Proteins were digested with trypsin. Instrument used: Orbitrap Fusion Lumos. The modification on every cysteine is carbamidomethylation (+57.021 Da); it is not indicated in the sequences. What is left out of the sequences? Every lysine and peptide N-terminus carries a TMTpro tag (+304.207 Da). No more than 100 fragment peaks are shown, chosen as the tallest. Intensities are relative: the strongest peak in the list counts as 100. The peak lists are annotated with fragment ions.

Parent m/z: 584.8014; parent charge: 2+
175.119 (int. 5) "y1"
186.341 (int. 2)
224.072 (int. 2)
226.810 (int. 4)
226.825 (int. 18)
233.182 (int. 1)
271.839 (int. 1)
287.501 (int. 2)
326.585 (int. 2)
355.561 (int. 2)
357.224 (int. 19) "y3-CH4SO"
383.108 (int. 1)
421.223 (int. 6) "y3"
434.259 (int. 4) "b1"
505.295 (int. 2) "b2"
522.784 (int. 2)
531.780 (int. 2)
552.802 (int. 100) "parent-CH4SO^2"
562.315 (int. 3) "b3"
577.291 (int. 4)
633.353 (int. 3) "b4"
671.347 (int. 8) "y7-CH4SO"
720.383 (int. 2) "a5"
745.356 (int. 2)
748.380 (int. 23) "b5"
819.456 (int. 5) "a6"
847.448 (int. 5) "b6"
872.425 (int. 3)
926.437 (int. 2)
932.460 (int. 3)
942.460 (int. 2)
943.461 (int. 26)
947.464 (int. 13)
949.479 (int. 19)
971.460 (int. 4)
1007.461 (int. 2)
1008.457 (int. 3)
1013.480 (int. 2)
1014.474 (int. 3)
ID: EAGADVM(+15.99)R
P(correct): 99%
Elemental formula: C41[13C]7H82N12[15N]2O17S; Bond coverage: 7 of 7; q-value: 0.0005; Measured neutral mass: 1167.588 Da